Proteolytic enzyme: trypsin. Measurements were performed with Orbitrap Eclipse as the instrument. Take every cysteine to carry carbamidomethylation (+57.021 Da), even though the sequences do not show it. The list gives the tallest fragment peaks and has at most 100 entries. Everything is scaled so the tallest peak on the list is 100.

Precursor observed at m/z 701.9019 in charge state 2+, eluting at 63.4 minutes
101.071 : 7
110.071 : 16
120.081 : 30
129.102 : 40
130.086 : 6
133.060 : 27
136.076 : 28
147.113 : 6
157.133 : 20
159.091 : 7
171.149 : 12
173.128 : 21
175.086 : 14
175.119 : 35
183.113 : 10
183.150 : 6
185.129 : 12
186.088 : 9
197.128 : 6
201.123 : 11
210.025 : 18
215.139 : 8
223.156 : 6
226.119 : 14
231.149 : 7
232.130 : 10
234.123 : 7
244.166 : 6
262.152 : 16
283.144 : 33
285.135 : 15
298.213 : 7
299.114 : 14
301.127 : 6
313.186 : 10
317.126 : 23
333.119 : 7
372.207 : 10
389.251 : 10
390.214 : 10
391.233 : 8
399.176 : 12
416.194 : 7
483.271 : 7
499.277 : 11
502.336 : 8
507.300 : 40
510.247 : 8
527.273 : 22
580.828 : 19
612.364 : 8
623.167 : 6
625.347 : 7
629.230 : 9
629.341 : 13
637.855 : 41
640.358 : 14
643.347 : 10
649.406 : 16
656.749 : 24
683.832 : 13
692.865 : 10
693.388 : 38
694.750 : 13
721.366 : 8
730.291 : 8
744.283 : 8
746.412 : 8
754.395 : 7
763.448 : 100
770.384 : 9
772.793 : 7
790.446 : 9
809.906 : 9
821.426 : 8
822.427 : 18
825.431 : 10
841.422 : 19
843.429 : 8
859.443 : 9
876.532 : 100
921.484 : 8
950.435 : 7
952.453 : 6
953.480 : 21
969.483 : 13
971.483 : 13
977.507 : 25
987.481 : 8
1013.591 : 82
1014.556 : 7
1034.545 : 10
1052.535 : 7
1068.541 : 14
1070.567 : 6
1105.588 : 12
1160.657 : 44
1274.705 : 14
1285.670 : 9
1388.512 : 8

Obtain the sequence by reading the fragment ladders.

The precursor at m/z 701.9019, charge 2+, has a neutral mass of 1401.789 Da.

y ions in order from the C-terminus, measured from water plus a proton (19.018):
y1 175.119: +156.101 = R
y3 389.251: +214.132 = perhaps L/I + T (order unknown)
y4 502.336: +113.085 = L/I
y5 649.406: +147.070 = F
y6 763.448: +114.042 = N
y7 876.532: +113.084 = L/I
y8 1013.591: +137.059 = H
y9 1160.657: +147.066 = F
y10 1274.705: +114.048 = N
From the last y ion to the whole peptide (MH+): 128.09 = K

Take a proton (1.007) as the start and read the b series from the N-terminus:
b 390.214: +389.207 = a gap of unknown composition
b 527.273: +137.059 = H
b 640.358: +113.085 = L/I
b 754.395: +114.037 = N
b 1014.556: +260.161 = perhaps F + L/I (order unknown)
Subtracting water and the last b ion from MH+: 370.23 = a gap of unknown composition

These steps get as far as KNFHLNFL(214.132 Da)R, leaving the gaps open. Any L could be I.

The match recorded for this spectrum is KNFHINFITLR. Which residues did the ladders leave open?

The gap of 214.132 is TL, calculated 214.132.
Total: 1401.788 Da calculated, 1401.789 Da from the precursor.

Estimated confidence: 99%
Fragment assignments:
175.12  y1
389.25  y3
502.34  y4
649.41  y5
763.45  y6
876.53  y7
1013.59  y8
507.30  y8²⁺
1160.66  y9
580.83  y9²⁺
1274.71  y10
637.86  y10²⁺
390.21  b3
527.27  b4
640.36  b5
754.40  b6
1014.56  b8
629.34  y10-NH3²⁺
226.12  b2-NH3
372.21  b3-H2O
510.25  b4-NH3
499.28  a4
612.36  a5
693.39  precursor-NH3²⁺
197.13  internal IT-H2O
215.14  internal IT
285.14  internal FH
399.18  internal NFH
110.07  imm H
120.08  imm F